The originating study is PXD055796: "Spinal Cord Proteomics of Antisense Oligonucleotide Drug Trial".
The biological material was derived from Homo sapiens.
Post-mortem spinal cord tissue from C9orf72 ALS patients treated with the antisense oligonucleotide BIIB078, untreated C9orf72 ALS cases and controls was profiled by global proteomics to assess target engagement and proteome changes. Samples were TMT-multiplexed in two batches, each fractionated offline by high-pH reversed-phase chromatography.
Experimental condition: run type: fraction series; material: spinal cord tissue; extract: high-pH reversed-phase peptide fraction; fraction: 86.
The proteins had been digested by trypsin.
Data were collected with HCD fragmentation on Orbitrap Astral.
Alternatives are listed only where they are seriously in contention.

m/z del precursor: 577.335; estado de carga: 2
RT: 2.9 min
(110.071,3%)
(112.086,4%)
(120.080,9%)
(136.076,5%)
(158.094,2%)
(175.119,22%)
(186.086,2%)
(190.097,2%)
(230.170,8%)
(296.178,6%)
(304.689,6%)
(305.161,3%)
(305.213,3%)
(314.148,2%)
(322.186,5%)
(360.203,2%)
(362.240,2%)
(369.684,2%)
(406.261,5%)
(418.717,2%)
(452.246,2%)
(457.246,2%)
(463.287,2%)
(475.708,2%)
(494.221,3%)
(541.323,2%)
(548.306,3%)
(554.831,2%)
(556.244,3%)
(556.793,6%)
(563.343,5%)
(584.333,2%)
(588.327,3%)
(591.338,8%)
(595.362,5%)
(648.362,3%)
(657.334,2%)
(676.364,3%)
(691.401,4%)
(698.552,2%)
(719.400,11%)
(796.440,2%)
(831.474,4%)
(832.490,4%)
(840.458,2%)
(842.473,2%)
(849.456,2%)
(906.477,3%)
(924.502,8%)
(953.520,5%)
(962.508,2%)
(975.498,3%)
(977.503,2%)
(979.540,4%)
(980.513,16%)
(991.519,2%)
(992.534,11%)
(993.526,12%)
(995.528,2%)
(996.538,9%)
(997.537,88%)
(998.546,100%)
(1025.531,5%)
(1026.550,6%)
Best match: (tmtpro)-TGQQLFR - 98%
Modified residues: a TMTpro tag on the N-terminus
Share of listed intensity explained: 20%
Protein match: NADH dehydrogenase [ubiquinone] 1 alpha subcomplex subunit 8 (NDUFA8, P51970)
Protein positions: 92-98
Species: Homo sapiens
Observed mass: 1152.655 Da
Peak assignments:
* 175.119 = y1
* 322.186 = y2
* 691.401 = y5
* 406.261 = b1
* 463.287 = b2
* 591.338 = b3
* 719.400 = b4
* 832.490 = b5
* 979.540 = b6
* 158.094 = y1-NH3
* 305.161 = y2-NH3
* 962.508 = b6-NH3
* 563.343 = a3
* 112.086 = imm R-NH3
* 120.080 = imm F
* 305.213 = intact tag